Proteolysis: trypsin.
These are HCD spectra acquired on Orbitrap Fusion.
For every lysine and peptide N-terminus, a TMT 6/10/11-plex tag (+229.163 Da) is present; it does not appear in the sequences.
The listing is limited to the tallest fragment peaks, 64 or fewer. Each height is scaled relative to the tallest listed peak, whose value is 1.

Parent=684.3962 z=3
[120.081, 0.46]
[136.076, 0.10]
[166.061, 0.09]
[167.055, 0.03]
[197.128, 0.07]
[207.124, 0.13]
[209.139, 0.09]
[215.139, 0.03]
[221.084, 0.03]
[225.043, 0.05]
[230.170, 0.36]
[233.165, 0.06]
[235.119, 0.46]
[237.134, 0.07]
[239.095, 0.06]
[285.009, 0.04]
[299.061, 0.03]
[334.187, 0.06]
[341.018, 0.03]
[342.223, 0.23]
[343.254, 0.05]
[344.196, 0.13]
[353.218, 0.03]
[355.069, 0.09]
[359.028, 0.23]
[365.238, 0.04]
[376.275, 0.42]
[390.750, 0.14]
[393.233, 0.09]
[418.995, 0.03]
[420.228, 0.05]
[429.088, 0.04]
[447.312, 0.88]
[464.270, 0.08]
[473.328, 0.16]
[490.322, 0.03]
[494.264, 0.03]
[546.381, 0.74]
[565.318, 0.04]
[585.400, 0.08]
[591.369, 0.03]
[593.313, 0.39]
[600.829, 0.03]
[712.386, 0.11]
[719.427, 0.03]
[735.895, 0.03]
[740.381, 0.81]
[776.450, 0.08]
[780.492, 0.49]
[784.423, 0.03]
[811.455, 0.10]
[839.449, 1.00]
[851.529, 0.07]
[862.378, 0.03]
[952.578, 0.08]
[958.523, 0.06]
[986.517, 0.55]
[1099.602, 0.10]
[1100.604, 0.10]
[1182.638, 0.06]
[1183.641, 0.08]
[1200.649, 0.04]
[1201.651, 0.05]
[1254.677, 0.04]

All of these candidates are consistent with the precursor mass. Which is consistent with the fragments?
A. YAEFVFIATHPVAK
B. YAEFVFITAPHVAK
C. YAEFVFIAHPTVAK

Choice B (YAEFVFITAPHVAK). Counting the matched b and y ions gives 13 for A, 16 for B and 11 for C.

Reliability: 99%
Annotation:
376.275	y1
447.312	y2
546.381	y3
342.223	y4^2+
780.492	y5
390.750	y5^2+
851.529	y6
952.578	y7
393.233	b1
464.270	b2
593.313	b3
740.381	b4
839.449	b5
986.517	b6
1099.602	b7
1200.649	b8
1182.638	b8-H2O
365.238	a1
565.318	a3
712.386	a4
811.455	a5
958.523	a6
197.128	internal IT-H2O
207.124	internal PH-CO
209.139	internal HV-CO
215.139	internal IT
235.119	internal PH
237.134	internal HV
334.187	internal PHV
120.081	immonium F
136.076	immonium Y
230.170	whole tag
1100.604	b7 M+1
1183.641	b8-H2O M+1
1201.651	b8 M+1